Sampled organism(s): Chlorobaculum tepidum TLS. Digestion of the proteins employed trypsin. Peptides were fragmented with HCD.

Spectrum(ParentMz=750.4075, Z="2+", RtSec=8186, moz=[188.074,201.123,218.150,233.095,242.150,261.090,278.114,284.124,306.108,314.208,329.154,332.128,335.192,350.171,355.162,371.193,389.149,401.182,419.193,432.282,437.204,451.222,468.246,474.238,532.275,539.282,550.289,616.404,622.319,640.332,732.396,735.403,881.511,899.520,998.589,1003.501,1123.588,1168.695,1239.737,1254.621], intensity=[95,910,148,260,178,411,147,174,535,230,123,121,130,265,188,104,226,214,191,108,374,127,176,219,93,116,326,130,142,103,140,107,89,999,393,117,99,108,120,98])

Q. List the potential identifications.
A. MEAGIVPADALATIK (high)

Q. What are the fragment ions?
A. a2 at 233.10, internal AGI at 242.15, b2 at 261.09, internal PAD at 284.12, b3 at 332.13, internal PADA at 355.16, internal EAGI at 371.19, b4 at 389.15, y4 at 432.28, internal PADAL at 468.25, internal PADALA at 539.28, y6 at 616.40, y9-H2O at 881.51, y9 at 899.52, y10 at 998.59, y12 at 1168.70, y13 at 1239.74

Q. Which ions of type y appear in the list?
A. y4, y6, y9, y10, y12 and y13.

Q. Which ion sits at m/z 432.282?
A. The ion at m/z 432.282 is y4, corresponding to the last 4 residues (ATIK), charge 1+.

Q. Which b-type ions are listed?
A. b2, b3 and b4.

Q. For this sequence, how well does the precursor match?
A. The theoretical m/z is 750.4105, which gives an error of -4.0 ppm.